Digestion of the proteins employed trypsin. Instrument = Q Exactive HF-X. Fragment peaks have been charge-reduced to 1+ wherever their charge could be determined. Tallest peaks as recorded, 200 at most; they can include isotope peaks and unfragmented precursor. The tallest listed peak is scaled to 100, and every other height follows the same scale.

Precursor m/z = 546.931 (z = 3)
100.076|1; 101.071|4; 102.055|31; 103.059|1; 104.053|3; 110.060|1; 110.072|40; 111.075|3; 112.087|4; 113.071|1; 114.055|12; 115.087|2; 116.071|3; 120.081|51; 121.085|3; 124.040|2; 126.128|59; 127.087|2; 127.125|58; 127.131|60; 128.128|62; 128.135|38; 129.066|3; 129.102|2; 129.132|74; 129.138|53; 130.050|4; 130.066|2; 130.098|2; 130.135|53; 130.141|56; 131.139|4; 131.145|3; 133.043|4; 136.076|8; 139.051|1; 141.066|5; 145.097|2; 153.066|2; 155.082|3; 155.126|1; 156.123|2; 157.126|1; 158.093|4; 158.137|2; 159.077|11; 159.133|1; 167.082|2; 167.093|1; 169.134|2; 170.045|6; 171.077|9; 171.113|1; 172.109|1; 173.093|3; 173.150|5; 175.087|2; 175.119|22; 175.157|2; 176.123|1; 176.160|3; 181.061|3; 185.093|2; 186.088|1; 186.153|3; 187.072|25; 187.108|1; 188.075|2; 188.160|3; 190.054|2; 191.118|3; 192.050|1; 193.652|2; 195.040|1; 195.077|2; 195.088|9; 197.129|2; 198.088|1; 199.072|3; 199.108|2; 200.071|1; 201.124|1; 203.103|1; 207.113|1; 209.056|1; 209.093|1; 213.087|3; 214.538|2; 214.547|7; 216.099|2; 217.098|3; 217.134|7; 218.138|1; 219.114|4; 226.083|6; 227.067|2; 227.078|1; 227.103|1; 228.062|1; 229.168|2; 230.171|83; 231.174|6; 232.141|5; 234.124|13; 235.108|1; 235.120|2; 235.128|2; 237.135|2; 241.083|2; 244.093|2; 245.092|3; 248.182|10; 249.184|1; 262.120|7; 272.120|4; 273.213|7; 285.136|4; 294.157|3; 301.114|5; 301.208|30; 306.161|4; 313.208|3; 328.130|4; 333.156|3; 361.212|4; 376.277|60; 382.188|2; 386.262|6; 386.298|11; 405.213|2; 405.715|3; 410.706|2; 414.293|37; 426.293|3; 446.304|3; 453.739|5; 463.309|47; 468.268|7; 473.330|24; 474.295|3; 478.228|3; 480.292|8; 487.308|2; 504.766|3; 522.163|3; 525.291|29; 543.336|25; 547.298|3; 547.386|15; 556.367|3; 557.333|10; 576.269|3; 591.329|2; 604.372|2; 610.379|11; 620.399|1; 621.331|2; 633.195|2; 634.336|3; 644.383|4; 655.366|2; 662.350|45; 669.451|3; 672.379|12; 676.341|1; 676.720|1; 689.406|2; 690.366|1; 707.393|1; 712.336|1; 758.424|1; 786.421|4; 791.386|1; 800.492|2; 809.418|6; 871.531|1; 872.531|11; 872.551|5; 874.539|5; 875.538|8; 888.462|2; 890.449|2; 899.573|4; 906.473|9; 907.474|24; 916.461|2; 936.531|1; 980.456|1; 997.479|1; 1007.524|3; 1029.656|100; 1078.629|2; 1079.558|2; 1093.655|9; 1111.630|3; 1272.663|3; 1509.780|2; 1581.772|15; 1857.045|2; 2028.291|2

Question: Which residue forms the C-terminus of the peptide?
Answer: Arginine [R].

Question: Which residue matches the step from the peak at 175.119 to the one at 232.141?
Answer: The gap equals 57.022 and corresponds to glycine (G), which has a residue mass of 57.021.

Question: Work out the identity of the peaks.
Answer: y_1 +R = 175.119, y_2 +G = 232.141, y_4 +HV = 468.268, y_5 +G = 525.291, y_6 +H = 662.350, y_7 +F = 809.418, y_7++ = 405.213, y_8 +P = 906.473, y_8++ = 453.739, y_9 +T = 1007.524, b_1 +[+42.0106]-A = 114.055, b_2 +G = 171.077, y_1-NH3 = 158.093, b_2-H2O = 153.066, internal-GHV = 294.157, internal-GEN = 301.114, internal-NFA = 333.156, internal-PFH = 382.188, internal-PFHGH = 576.269, immonium E = 102.055, immonium H = 110.072, immonium R-NH3 = 112.087, immonium F = 120.081, reporter = 126.128, reporter = 127.125, reporter = 127.131, reporter = 128.128, reporter = 128.135, reporter = 129.132, reporter = 129.138, reporter = 130.135, reporter = 130.141, reporter = 131.139, reporter = 131.145, immonium E 13C = 103.059, immonium H 13C = 111.075, immonium F 13C = 121.085, y_1 13C = 176.123

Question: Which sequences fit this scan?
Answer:
1. [+42.0106]-AGENFATPFHGHVGR (confidence 99%)

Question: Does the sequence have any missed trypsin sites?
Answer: No, none.

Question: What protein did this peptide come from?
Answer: Methyltransferase HEMK2 (HEMK2, Q9Y5N5), residues 2 to 16.

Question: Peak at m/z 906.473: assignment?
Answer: m/z 906.473 is assigned as y_8, that is, the last 8 residues (PFHGHVGR), charge 1+.